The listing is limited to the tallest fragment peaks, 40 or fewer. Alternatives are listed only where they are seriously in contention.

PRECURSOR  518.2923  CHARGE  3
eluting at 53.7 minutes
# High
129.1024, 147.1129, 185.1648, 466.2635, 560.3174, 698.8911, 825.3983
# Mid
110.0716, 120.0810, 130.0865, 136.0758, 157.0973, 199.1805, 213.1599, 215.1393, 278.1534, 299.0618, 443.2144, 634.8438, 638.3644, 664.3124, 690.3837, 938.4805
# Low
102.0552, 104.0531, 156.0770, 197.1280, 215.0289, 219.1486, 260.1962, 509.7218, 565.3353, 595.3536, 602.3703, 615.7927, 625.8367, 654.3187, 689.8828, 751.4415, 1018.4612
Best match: GVPVRLEVGPRDMK
Assignment confidence: probable, 90%
Alternative assignments: none close
Modified residues: none; Molecular formula: C67H117N21O19S; Calculated mass: 1551.8555 Da; Error: -0.3 ppm; Backbone bonds with an ion: 4 of 13; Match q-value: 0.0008; Protein match: Bifunctional glutamate/proline--tRNA ligase (Eprs1, Q8CGC7); Protein positions: 1362-1375; Protein's organism: Mus musculus
What each peak is:
- 102.06: imm(E)
- 104.05: imm(M)
- 129.10: a2
- 130.09: y1-NH3
- 147.11: y1
- 157.10: b2
- 197.13: VP internal
- 278.15: y2
- 466.26: y12^3+
- 595.35: PVRLE internal
- 638.36: b12^2+
- 689.88: y12-H2O^2+
- 690.38: y12-NH3^2+
- 698.89: y12^2+
- 751.44: b7

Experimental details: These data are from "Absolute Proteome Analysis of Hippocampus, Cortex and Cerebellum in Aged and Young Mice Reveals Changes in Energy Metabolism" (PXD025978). The sample comes from Mus musculus. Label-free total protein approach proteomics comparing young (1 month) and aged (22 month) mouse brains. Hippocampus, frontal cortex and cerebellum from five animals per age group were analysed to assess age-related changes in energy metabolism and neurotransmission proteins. The enzyme used for digestion was trypsin. Tandem mass spectra were obtained on Q Exactive HF by means of HCD fragmentation.